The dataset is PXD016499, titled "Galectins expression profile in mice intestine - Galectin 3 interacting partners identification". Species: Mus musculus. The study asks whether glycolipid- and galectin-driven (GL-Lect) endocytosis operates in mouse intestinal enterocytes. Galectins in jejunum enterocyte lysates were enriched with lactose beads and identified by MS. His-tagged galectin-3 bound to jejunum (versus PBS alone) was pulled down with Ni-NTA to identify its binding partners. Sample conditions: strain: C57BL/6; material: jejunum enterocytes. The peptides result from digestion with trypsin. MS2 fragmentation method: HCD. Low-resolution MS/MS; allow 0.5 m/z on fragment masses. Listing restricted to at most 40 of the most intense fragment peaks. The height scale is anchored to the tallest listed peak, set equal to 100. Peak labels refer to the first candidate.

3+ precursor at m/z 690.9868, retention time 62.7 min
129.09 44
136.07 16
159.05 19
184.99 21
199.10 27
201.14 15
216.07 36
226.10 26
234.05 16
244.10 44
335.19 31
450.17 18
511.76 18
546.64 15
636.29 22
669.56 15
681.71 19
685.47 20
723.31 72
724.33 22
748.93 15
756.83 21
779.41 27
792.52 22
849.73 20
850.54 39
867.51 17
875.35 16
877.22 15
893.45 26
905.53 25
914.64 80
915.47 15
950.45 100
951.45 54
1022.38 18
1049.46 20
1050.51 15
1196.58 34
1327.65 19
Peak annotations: 234.05: y2+, 335.19: y3+, 450.17: y4+, 636.29: y5+, 723.31: y6+, 893.45: y8+, 950.45: y9+, 1049.46: y10+, 1196.58: y11+, 1327.65: y12+, 756.83: y14++, 792.52: y15++, 849.73: y16++, 914.64: y17++, 244.10: b2+, 875.35: b8+, 1022.38: b9+, 511.76: b9++, 129.09: y1-H2O+, 905.53: y17-H2O++, 226.10: b2-H2O+, 216.07: a2+, 159.05: W immonium, 724.33: y6+ 13C, 951.45: y9+ 13C, 1050.51: y10+ 13C
Shortlist: {"NEEDAGKMFVGGLSWDTSK": "confident"}
Mods: none
Calculated monoisotopic mass: 2069.9364 Da
Share of listed intensity explained: 75%
Bonds covered: 14 of 18
Source protein: Heterogeneous nuclear ribonucleoprotein A/B (Hnrnpab, Q99020)
Protein positions: 70-88
Residues the ladder does not order: N1-E2, G6-K7, G12-L13, S18-K19